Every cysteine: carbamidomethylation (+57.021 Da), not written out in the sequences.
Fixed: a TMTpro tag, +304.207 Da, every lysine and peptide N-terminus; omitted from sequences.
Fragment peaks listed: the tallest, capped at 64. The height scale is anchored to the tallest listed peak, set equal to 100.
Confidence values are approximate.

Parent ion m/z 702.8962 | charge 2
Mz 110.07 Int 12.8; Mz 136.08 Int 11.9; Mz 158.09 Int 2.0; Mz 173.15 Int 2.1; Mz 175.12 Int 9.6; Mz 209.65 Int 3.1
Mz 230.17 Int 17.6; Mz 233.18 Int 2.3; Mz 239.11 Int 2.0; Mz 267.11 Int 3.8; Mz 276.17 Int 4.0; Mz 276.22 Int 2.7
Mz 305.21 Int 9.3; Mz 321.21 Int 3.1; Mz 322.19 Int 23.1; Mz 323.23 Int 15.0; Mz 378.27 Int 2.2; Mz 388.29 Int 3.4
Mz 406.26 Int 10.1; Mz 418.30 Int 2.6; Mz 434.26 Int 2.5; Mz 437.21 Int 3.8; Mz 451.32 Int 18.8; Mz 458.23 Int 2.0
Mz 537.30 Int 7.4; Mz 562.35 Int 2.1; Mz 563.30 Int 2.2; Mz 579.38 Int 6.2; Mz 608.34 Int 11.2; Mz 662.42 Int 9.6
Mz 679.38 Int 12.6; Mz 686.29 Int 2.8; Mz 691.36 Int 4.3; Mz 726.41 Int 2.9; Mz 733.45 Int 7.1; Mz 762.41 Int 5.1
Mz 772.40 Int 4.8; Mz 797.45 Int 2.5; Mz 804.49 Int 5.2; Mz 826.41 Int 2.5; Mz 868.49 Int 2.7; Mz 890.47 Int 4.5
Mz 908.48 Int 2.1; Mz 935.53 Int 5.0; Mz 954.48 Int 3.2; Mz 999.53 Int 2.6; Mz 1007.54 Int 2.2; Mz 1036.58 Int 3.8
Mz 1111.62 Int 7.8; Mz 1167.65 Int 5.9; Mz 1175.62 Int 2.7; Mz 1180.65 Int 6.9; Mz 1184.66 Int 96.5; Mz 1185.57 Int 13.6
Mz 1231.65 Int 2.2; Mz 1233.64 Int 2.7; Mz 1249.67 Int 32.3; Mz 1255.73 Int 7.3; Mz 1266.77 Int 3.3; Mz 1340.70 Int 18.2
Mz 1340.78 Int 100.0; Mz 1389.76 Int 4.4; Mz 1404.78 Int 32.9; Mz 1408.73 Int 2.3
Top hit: TMAAM[Oxidation]QK 0.90
Mods: oxidation on M5; Elemental formula: C47[13C]14H107N11[15N]4O17S2; Share of listed intensity explained: 27%; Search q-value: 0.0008; Source protein: Alpha-actinin-2 (LOC103049266, A0A9F2WJN7); Protein positions: 240-246; Protein's organism: Python bivittatus; Observed mass: 1403.778 Da
Peak identities: 451.32 [y(1)+], 579.38 [y(2)+], 726.41 [y(3)+], 797.45 [y(4)+], 868.49 [y(5)+], 999.53 [y(6)+], 406.26 [b(1)+], 537.30 [b(2)+], 608.34 [b(3)+], 679.38 [b(4)+], 826.41 [b(5)+], 954.48 [b(6)+], 562.35 [y(2)-NH3+], 662.42 [y(3)-CH4SO+], 733.45 [y(4)-CH4SO+], 804.49 [y(5)-CH4SO+], 935.53 [y(6)-CH4SO+], 762.41 [b(5)-CH4SO+], 890.47 [b(6)-CH4SO+], 378.27 [a(1)+], 1404.78 [precursor+], 305.21 [whole tag]

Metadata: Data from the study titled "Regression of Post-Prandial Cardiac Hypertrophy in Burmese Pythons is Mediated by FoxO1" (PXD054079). The biological source of the sample is Python bivittatus. Experimental condition: material: heart ventricle tissue; mixed: pooled feeding timepoints (TMT multiplex). Digest: trypsin. Instrument used: Q Exactive HF-X. Fragment peaks have been charge-reduced to 1+ wherever their charge could be determined.